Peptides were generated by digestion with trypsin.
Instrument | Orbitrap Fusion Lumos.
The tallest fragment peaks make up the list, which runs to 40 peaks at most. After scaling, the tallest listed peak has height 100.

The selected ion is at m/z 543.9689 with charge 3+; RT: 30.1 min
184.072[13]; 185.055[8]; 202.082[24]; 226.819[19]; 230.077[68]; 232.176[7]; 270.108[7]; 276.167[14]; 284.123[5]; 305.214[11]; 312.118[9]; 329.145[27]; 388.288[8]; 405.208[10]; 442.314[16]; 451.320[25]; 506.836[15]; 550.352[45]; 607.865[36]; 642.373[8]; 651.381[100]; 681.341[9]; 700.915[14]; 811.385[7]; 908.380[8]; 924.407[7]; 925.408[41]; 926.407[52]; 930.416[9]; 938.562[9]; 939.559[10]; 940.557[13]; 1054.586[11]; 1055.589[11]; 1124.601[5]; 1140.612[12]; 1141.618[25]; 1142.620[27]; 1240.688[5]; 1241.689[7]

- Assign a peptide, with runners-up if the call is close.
  #1 NDVSDSEK[TMTpro]K[TMTpro] (prob. 0.99)

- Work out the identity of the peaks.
  202.082 a2, 230.077 b2, 305.214 cleaved tag, 312.118 b3-NH3, 329.145 b3, 442.314 y2²⁺, 451.320 y1, 506.836 y3²⁺, 550.352 y4²⁺, 607.865 y5²⁺, 642.373 y6-H2O²⁺, 651.381 y6²⁺, 700.915 y7²⁺